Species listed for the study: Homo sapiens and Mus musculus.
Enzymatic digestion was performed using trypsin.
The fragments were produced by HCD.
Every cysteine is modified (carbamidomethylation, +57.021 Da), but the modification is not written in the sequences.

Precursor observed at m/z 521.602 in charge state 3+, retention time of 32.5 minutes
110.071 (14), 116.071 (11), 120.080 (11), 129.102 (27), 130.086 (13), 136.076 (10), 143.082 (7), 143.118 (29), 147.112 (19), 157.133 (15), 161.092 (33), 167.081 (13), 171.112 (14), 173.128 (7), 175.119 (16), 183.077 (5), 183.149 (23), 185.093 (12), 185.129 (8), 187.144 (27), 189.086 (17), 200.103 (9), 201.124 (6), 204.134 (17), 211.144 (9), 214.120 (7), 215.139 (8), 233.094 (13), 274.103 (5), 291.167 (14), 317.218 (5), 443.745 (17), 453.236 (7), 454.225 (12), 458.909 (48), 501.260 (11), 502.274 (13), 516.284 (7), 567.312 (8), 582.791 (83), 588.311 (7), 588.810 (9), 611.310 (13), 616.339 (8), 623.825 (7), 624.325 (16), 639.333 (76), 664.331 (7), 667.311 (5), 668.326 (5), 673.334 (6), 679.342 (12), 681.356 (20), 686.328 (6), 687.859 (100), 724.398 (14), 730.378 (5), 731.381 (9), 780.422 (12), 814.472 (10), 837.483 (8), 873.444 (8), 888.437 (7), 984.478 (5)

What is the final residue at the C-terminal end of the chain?
R, that is, arginine.

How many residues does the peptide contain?
Number of residues: 14.

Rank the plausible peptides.
TSPLYDRLDAQGAR (confidence 99%)

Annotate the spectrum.
y(1) +R 175.119, y(5) 502.274, y(7) +LD 730.378, y(8)++ +R 443.745, y(9)++ +D 501.260, y(10)++ +Y 582.791, y(11)++ +L 639.333, y(12)++ +P 687.859, y(12)+++ 458.909, y(13)++ +S 731.381, b(2) +TS 189.086, y(9)-NH3 984.478, y(12)-NH3++ 679.342, b(13)-NH3++ 686.328, a(2) 161.092, internal SP-H2O 167.081, internal PL-CO 183.149, internal SP 185.093, internal AQ 200.103, internal PL 211.144, Y immonium 136.076